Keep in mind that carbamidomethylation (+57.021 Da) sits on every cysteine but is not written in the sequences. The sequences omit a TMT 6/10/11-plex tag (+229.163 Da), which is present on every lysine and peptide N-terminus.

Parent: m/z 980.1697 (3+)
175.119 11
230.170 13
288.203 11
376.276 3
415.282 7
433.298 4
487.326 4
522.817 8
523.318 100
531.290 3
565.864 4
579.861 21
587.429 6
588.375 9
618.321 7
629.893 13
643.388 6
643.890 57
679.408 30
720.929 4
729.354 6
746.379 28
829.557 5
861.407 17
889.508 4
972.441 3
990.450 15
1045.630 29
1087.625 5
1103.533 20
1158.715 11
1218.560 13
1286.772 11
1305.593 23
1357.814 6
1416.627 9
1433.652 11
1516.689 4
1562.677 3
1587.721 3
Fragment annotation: 175.119: y1, 230.170: tag ion, 288.203: y2, 415.282: b3++, 523.318: b5++, 531.290: y4, 579.861: b6++, 587.429: b1, 618.321: y5, 643.890: b7++, 679.408: b8++, 729.354: y6-NH3, 746.379: y6, 829.557: b3, 861.407: y7, 972.441: y8-H2O, 990.450: y8, 1045.630: b5, 1103.533: y9, 1158.715: b6, 1218.560: y10, 1286.772: b7, 1305.593: y11, 1357.814: b8, 1416.627: y12-NH3, 1433.652: y12, 1516.689: y13-CH4SO, 1562.677: y13-H2O, 1587.721: y14-CH4SO
Candidate: KLETDIQAM(+15.99)QSDLEDQSNELR via the M+1 peak [99%]
Modified residues: oxidation on M9 | Theoretical neutral mass: 2936.4803 Da | Intensity explained: 88% | Bond coverage: 17 of 20 | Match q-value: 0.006 | Order taken from the database: L2-E3, T4-D5, N18-E19

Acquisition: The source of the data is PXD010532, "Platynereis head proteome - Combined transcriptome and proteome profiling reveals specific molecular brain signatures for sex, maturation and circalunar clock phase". This sample is of Platynereis dumerilii origin. Recorded for this sample: material: head; time: immature; mixed in run: new moon and free-running full moon, immature heads. Cleavage enzyme: trypsin. Instrument and fragmentation method: Q Exactive, HCD.